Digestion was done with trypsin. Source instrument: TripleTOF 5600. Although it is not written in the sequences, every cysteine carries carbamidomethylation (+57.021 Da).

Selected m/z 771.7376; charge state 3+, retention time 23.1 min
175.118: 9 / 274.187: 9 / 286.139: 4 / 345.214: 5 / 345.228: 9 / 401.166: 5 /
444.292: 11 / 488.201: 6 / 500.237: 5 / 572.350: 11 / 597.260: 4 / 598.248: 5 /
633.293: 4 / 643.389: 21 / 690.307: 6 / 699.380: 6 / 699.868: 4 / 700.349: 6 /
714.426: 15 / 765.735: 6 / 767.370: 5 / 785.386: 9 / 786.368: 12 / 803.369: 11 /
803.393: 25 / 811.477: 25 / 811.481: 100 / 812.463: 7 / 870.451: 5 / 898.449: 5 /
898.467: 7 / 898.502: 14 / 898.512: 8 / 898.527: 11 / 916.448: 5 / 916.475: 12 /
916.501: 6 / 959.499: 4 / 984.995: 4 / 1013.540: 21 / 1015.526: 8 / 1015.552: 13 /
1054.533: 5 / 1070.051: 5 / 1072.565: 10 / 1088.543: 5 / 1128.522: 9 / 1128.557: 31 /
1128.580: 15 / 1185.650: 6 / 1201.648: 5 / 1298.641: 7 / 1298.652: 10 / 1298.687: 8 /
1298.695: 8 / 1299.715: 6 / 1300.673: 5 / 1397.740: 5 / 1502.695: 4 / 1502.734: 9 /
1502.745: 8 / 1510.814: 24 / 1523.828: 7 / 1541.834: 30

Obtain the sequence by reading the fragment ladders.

The precursor appears at m/z 771.7376 with charge 3+; its neutral mass is 2312.191 Da.

y series, read from the C-terminus, starting from water plus a proton (19.018):
y1 175.118: +156.100 = R
y2 274.187: +99.069 = V
y3 345.228: +71.041 = A
y4 444.292: +99.064 = V
y5 572.350: +128.058 = Q
y6 643.389: +71.039 = A
y7 714.426: +71.037 = A
y8 811.477: +97.051 = P
y9 898.512: +87.035 = S
y10 1013.540: +115.028 = D
y11 1128.557: +115.017 = D
y ion 1397.740: +269.183 = tentatively L/I + R, order unknown
y ion 1510.814: +113.074 = L/I
Subtract the last y ion from the whole peptide (MH+): 802.38 = an open gap

b series from the N-terminal end, starting value H+ (1.007):
b ion 633.293: +632.286 = an open gap
b ion 690.307: +57.014 = G
b ion 803.393: +113.086 = L/I
b ion 916.475: +113.082 = L/I
b ion 1015.552: +99.077 = V
b ion 1072.565: +57.013 = G
b ion 1185.650: +113.085 = L/I
b ion 1300.673: +115.023 = D
b ion 1502.734: +202.061 = tentatively A + M, or D + S, order unknown

Putting the steps together: [gap 632.286]GLLVGLDDSPAAQVAVR. This is not a full sequence. L = Leu or Ile.

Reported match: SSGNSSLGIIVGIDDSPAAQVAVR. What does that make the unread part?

Gap 632.286 -> SSGNSSL (632.277)
Total: 2312.197 Da calculated, 2312.191 Da from the precursor.

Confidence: secure
Labelled peaks: 175.118 y1 | 274.187 y2 | 286.139 int. GID | 345.228 y3 | 401.166 int. GIDD | 444.292 y4 | 572.350 y5 | 633.293 b7 | 643.389 y6 | 690.307 b8 | 699.380 y14++ | 714.426 y7 | 765.735 p-H2O+++ | 785.386 b9-H2O | 786.368 b9-NH3 | 803.393 b9 | 811.477 y8 | 812.463 y16++ | 898.467 b10-H2O | 898.512 y9 | 916.475 b10 | 1013.540 y10 | 1015.552 b11 | 1054.533 b12-H2O | 1070.051 y22++ | 1072.565 b12 | 1128.557 y11 | 1185.650 b13 | 1298.687 y13 | 1300.673 b14 | 1397.740 y14 | 1502.734 b16 | 1510.814 y15